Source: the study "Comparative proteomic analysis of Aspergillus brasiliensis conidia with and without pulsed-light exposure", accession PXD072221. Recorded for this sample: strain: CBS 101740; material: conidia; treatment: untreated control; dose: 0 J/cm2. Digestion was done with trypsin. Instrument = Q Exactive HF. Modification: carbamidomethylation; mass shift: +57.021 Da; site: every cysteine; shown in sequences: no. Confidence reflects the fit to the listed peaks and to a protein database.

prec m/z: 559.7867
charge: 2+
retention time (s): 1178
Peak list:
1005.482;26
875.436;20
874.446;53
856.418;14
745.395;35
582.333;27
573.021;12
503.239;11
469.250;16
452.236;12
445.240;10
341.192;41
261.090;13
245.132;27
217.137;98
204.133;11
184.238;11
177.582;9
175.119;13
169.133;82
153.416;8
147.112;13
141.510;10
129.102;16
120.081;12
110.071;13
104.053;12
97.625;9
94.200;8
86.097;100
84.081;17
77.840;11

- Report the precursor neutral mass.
  Evaluating 2 × (m/z − 1.00728) gives 1117.559 Da.

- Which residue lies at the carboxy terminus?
  Lysine, K.

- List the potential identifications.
  IMEYIQHGK (confidence 99%)

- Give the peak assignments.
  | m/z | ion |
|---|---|
| 84.08 | immonium K-NH3 |
| 86.10 | immonium L/I |
| 104.05 | immonium M |
| 110.07 | immonium H |
| 129.10 | y1-H2O |
| 147.11 | y1 |
| 204.13 | y2 |
| 217.14 | a2 |
| 245.13 | b2 |
| 261.09 | int ME |
| 341.19 | y3 |
| 469.25 | y4 |
| 503.24 | y8++ |
| 582.33 | y5 |
| 745.40 | y6 |
| 856.42 | y7-H2O |
| 874.45 | y7 |
| 1005.48 | y8 |

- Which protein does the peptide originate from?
  Aldehyde dehydrogenase (ASPBRDRAFT_194438, A0A1L9UPC5), residues 350 to 358.

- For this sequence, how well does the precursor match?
  The calculated m/z equals 559.7868; accordingly, the error equals -0.2 ppm.

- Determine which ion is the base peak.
  At m/z 86.097 the ion is immonium L/I, which denotes the immonium ion of leucine or isoleucine.